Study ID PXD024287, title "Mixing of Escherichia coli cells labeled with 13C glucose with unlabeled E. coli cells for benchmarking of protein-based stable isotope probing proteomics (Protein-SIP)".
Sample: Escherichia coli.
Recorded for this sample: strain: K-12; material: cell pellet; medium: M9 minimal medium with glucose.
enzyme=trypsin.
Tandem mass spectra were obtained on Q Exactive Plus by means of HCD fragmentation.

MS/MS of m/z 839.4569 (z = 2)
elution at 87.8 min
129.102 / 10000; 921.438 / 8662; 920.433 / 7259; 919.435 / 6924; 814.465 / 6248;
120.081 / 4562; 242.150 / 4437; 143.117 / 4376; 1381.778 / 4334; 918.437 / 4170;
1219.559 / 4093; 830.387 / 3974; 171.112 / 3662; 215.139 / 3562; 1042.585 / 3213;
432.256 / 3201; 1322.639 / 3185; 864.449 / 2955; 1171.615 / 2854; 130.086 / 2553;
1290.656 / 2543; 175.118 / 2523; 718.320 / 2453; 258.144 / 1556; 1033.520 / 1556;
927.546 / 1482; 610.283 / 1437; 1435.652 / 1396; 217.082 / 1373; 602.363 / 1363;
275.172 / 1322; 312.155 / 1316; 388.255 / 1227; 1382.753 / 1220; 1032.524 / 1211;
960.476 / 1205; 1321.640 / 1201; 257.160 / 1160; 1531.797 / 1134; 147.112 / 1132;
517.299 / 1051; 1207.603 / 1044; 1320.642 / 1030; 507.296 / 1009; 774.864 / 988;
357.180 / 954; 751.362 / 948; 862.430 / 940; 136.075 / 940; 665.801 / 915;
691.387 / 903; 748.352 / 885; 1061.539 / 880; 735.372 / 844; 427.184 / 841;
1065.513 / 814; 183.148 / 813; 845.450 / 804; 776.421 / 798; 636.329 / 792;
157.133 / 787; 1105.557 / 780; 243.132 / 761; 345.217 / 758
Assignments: 129.102 [y1-18], 814.465 [y7], 1381.778 [y12], 1042.585 [y9], 864.449 [b8], 1171.615 [y10], 130.086 [y1-17], 1290.656 [b12], 258.144 [y2-17], 927.546 [y8], 275.172 [y2], 388.255 [y3], 257.160 [y2-18], 1531.797 [b14], 147.112 [y1], 517.299 [y4], 507.296 [b5], 751.362 [b7], 691.387 [y12^2], 636.329 [b6]
Ranking:
* [-17.0265]-QGKPLEDLPLSELQK, confident
Formula: C75H124N18O25; Explained intensity: 33%; Bond coverage: 9 of 14; Protein: Argininosuccinate lyase (argH, P11447); Position in protein: 398-412; Species: Escherichia coli